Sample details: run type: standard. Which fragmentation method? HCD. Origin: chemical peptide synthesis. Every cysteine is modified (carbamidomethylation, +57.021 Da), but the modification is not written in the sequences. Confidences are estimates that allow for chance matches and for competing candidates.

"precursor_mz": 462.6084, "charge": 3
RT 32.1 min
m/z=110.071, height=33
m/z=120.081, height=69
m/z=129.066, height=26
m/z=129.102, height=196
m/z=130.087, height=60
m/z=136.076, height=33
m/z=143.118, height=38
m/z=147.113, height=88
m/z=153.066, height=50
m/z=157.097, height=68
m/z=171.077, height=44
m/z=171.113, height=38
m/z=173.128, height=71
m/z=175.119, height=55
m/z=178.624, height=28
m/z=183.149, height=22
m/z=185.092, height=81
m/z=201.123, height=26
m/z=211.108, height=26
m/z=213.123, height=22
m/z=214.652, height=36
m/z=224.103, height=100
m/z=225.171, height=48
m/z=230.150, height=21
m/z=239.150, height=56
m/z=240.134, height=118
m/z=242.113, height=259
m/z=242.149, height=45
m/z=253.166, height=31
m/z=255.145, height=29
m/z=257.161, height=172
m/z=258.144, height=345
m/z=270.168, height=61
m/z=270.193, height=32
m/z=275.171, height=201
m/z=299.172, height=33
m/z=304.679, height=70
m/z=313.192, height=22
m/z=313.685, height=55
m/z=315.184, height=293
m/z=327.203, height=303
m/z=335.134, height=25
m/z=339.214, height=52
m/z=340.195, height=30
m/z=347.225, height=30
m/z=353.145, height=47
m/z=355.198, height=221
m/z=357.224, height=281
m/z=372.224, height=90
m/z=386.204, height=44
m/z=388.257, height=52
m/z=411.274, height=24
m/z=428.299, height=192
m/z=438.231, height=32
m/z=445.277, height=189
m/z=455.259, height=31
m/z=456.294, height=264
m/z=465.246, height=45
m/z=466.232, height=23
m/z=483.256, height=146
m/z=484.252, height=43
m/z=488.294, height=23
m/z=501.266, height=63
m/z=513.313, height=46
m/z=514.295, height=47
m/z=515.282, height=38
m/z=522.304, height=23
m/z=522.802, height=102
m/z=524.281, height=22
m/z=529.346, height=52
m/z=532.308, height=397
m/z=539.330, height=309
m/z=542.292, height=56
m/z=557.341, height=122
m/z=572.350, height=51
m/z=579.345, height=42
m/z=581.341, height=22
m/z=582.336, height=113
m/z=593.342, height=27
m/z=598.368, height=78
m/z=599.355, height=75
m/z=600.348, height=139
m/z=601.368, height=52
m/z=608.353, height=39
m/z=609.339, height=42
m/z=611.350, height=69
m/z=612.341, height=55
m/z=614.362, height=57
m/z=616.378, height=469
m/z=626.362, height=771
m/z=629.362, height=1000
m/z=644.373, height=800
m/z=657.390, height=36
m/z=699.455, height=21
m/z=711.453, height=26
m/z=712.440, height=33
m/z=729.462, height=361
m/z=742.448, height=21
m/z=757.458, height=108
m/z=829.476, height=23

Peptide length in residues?
Length: 13 residues.

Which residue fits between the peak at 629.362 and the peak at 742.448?
The interval measures 113.086 and matches leucine or isoleucine (L/I), residue mass 113.084.

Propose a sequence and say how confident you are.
{"RLSVTSLPSGLQK": "99%"}

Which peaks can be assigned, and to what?
y1 147.113; y2 275.171; y3 388.257; y4 445.277; y5 532.308; y6 629.362; y6++ 315.184; y7 742.448; y8 829.476; b2 270.193; b3 357.224; b4 456.294; b5 557.341; b6 644.373; b7 757.458; y1-H2O 129.102; y1-NH3 130.087; y2-H2O 257.161; y2-NH3 258.144; y5-H2O 514.295; y5-NH3 515.282; y6-H2O 611.350; y6-NH3 612.341; b2-NH3 253.166; b3-H2O 339.214; b3-NH3 340.195; b5-H2O 539.330; b5-H2O++ 270.168; b6-H2O 626.362; b6-H2O++ 313.685; a4 428.299; a5 529.346; a6 616.378; a7 729.462; int. GL-CO 143.118; int. PS-CO 157.097; int. GL 171.113; int. LS-CO 173.128; int. PS 185.092; int. LS 201.123; int. PSG-H2O 224.103; int. PSG 242.113; int. LQ 242.149; int. GLQ 299.172; int. LPSG 355.198; int. SGLQ 386.204; int. PSGLQ 483.256

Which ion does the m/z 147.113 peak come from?
The peak at m/z 147.113 is the ion y1, which here means the last residue (K), charge 1+.